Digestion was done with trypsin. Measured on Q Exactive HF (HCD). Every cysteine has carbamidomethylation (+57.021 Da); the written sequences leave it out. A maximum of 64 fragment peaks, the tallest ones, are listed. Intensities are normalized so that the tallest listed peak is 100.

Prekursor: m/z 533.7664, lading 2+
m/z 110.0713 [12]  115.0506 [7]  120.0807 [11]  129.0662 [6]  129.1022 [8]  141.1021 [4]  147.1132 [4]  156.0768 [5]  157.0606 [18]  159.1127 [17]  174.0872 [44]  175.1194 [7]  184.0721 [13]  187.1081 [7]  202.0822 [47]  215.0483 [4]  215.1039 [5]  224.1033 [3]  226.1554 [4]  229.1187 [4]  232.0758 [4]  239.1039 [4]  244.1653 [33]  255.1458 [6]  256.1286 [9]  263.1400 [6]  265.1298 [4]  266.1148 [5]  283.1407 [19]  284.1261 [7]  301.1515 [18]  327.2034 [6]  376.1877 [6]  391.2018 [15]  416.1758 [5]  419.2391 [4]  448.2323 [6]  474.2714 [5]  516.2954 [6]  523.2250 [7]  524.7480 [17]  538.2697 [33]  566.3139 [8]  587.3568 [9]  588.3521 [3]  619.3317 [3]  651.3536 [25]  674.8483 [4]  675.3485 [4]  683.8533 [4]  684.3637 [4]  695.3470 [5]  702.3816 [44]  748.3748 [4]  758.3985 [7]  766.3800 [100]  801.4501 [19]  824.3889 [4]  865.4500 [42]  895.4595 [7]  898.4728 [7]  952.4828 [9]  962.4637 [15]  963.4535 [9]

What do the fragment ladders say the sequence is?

The neutral mass is 1065.518 Da for the 2+ precursor at m/z 533.7664.

The y series goes from the C-terminus, and its starting value is water plus a proton (19.018):
y1 147.1132: +128.0954 = K
y2 244.1653: +97.0521 = P
y3 391.2018: +147.0365 = M(+15.99)
y4 538.2697: +147.0679 = F
y5 651.3536: +113.0839 = L/I
y6 766.3800: +115.0264 = D
y7 865.4500: +99.0700 = V
y8 952.4828: +87.0328 = S
Delta mass, final y ion to intact peptide (MH+): 114.04 = N

Take a proton (1.007) as the start and read the b series from the N-terminus:
b2 202.0822: +201.0749 = a gap, perhaps N + S
b3 301.1515: +99.0693 = V
b4 416.1758: +115.0243 = D

With a calculated mass of 1065.516 Da, NSVDLFM(+15.99)PK is the matched peptide. Note that the steps do not separate L from I.

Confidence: 99%
Annotated peaks: 120.08 = F immonium, 129.10 = y1-H2O, 147.11 = y1, 159.11 = internal SV-CO, 174.09 = a2, 184.07 = b2-H2O, 187.11 = internal SV, 202.08 = b2, 215.10 = internal VD, 226.16 = y2-H2O, 229.12 = internal DL, 244.17 = y2, 283.14 = b3-H2O, 284.13 = b3-NH3, 301.15 = b3, 327.20 = y3-CH4SO, 376.19 = internal DLF, 391.20 = y3, 416.18 = b4, 474.27 = y4-CH4SO, 523.23 = internal DLFM(+15.99), 538.27 = y4, 587.36 = y5-CH4SO, 651.35 = y5, 702.38 = y6-CH4SO, 748.37 = y6-H2O, 766.38 = y6, 801.45 = y7-CH4SO, 865.45 = y7, 952.48 = y8